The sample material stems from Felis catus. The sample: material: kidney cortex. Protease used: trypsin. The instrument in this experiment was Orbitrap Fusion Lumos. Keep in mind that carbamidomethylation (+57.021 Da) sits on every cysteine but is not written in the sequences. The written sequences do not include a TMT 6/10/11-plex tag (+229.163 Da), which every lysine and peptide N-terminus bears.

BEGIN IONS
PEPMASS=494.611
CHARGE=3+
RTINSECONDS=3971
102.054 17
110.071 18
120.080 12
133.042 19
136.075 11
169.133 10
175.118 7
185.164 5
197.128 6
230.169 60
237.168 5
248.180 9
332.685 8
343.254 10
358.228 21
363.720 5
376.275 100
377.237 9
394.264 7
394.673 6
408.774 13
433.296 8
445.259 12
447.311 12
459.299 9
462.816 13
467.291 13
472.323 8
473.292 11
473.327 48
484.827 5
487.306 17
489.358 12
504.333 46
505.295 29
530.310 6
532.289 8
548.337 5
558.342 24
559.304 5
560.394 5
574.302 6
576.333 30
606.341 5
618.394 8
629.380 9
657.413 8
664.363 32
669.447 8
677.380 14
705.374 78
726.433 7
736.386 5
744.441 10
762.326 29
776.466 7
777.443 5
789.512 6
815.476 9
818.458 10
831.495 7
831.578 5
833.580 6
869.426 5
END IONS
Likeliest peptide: FQAELCQK
Reliability: 99%
Modified residues: only the fixed ones; Calculated monoisotopic mass: 1480.8114 Da; Explained intensity: 52%; Neutral mass: 1480.811 Da
Fragment assignments: 376.275 [y1]; 504.333 [y2]; 664.363 [y3]; 332.685 [y3^2]; 777.443 [y4]; 377.237 [b1]; 505.295 [b2]; 576.333 [b3]; 705.374 [b4]; 818.458 [b5]; 487.306 [y2-NH3]; 559.304 [b3-NH3]; 548.337 [a3]; 677.380 [a4]; 102.054 [imm(E)]; 120.080 [imm(F)]; 133.042 [imm(C(cam))]; 230.169 [tag ion]